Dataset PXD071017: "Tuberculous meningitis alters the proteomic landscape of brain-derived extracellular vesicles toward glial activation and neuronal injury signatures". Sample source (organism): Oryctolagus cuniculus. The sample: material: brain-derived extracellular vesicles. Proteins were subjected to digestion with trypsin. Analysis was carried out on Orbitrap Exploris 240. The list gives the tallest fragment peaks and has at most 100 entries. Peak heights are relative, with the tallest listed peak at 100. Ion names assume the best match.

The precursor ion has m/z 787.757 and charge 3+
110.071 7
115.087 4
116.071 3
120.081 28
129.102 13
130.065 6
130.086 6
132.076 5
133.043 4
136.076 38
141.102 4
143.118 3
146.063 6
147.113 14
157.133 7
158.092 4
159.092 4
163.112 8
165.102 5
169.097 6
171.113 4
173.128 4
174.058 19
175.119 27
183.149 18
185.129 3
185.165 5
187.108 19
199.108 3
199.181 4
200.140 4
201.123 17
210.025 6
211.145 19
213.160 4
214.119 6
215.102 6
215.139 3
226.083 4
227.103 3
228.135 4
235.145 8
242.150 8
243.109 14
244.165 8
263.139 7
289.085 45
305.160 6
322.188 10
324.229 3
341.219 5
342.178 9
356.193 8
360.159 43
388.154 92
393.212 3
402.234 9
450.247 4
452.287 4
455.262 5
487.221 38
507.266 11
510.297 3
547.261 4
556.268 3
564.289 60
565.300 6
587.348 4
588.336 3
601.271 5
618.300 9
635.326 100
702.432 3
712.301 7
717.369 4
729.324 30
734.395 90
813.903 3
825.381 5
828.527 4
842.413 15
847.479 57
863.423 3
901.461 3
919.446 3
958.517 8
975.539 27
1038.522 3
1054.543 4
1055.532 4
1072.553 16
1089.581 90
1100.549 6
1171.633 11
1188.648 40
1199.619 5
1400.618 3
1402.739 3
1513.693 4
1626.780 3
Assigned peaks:
110.071: H immonium
129.102: y1-18
130.086: y1-17
133.043: C(cam) immonium
136.076: Y immonium
147.113: y1
157.133: a2
185.129: b2
510.297: y4
813.903: y13^2
863.423: y14^2
901.461: y7
1038.522: y8
1400.618: y11
1513.693: y12
1626.780: y13
Candidate: LAPLIQVILDC(cam)SHLYDYTVK
Reliability: probable
PTMs: carbamidomethylation on C11
Molecular formula: C109H173N25O31S
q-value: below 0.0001
Protein match: Huntingtin-interacting protein 1 (HIP1, A0A5F9C7A3)
Protein positions: 273-292
Neutral mass: 2360.249 Da
Residues the ladder does not order: L1-A2, P3-Q6, D10-S12, L14-D16, Y17-V19